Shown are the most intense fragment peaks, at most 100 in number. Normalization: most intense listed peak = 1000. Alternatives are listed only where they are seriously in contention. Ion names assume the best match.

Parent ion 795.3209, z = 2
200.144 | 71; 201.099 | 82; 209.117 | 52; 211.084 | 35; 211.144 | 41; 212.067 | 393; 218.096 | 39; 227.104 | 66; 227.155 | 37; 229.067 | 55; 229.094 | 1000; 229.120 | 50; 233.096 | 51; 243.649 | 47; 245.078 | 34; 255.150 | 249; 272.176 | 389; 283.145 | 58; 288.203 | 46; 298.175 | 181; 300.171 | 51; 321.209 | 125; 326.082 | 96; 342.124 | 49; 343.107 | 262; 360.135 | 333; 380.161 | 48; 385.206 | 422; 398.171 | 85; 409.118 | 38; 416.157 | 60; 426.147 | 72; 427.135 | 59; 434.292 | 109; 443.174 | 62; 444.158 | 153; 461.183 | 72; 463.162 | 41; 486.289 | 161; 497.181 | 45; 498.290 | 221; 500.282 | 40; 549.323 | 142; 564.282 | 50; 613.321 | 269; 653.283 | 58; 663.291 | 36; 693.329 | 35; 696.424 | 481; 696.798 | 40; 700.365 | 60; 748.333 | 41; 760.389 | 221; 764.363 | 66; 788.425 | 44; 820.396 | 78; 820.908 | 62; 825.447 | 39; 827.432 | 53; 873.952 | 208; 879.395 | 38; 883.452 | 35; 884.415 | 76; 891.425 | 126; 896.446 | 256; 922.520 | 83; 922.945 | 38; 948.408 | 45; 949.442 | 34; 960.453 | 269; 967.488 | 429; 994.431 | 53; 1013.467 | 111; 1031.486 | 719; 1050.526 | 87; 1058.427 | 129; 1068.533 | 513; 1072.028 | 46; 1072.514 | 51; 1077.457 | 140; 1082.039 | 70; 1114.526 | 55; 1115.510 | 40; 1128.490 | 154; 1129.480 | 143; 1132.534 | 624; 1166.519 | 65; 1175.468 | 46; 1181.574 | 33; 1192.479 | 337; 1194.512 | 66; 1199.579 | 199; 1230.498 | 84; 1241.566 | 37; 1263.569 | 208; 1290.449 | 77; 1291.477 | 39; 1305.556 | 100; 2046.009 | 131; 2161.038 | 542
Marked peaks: 298.175 = y2; 385.206 = y3; 498.290 = y4; 613.321 = y5; 760.389 = y6; 891.425 = y7; 1058.427 = y8; 1129.480 = y9; 1230.498 = y10; 229.094 = b2; 360.135 = b3; 461.183 = b4; 321.209 = y3-CH4SO; 434.292 = y4-CH4SO; 549.323 = y5-CH4SO; 827.432 = y7-CH4SO; 960.453 = y8-H3PO4; 994.431 = y8-CH4SO; 1031.486 = y9-H3PO4; 1132.534 = y10-H3PO4; 1166.519 = y10-CH4SO; 1263.569 = y11-H3PO4; 211.084 = b2-H2O; 212.067 = b2-NH3; 342.124 = b3-H2O; 343.107 = b3-NH3; 443.174 = b4-H2O; 444.158 = b4-NH3; 1194.512 = b11-H3PO4; 201.099 = a2; 229.120 = DL internal; 233.096 = MT internal
Putative peptide: NNMTAS[Phospho]MFDLSM[Oxidation]K[Label:2H(4)]
Conf.: 0.99
Modifications: phosphorylation on S6, oxidation on M12 and a SILAC label on K13
Theoretical neutral mass: 1588.6275 Da
Precursor mass error: -0.1 ppm
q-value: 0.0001
Observed mass: 1588.627 Da

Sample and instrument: Source organism: Homo sapiens. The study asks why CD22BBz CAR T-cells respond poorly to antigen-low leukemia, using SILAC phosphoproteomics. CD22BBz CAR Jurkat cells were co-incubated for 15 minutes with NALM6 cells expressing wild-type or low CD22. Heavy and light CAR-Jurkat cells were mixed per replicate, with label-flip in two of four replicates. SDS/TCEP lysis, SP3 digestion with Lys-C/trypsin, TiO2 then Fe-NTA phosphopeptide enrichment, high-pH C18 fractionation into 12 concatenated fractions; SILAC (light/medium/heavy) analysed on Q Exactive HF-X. Proteolytic enzyme: trypsin. Recorded on Q Exactive HF-X. Fragment m/z values are singly charged equivalents where a charge could be assigned, and as recorded otherwise.